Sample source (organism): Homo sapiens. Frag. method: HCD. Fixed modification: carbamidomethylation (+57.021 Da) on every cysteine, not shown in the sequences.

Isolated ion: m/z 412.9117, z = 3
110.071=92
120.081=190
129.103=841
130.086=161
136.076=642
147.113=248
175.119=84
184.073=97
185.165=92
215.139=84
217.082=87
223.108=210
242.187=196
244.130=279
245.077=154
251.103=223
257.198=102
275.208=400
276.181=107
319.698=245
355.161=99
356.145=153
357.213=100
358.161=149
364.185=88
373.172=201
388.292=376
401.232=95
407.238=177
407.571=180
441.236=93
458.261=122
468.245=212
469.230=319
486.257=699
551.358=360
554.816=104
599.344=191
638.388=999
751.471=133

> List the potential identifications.
  KDELLSYIKK (confidence 0.99)

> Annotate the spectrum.
129.103 (y1-H2O+); 130.086 (y1-NH3+); 136.076 (Y immonium); 147.113 (y1+); 217.082 (DE-CO internal); 223.108 (SY-CO internal); 242.187 (IK internal); 244.130 (b2+); 245.077 (DE internal); 251.103 (SY internal); 257.198 (y2-H2O+); 275.208 (y2+); 276.181 (y4++); 319.698 (y5++); 355.161 (b3-H2O+); 356.145 (b3-NH3+); 358.161 (DEL internal); 364.185 (LSY internal); 373.172 (b3+); 388.292 (y3+); 407.238 (prec-NH3+++); 407.571 (prec-NH3+++ isotope); 458.261 (a4+); 468.245 (b4-H2O+); 469.230 (b4-NH3+); 486.257 (b4+); 551.358 (y4+); 554.816 (y9++); 599.344 (b5+); 638.388 (y5+); 751.471 (y6+)

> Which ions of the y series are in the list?
y1, y2, y3, y4, y5, y6 and y9.

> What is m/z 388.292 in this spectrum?
The annotation at m/z 388.292 is y3+, which stands for the last 3 residues (IKK), charge 1+.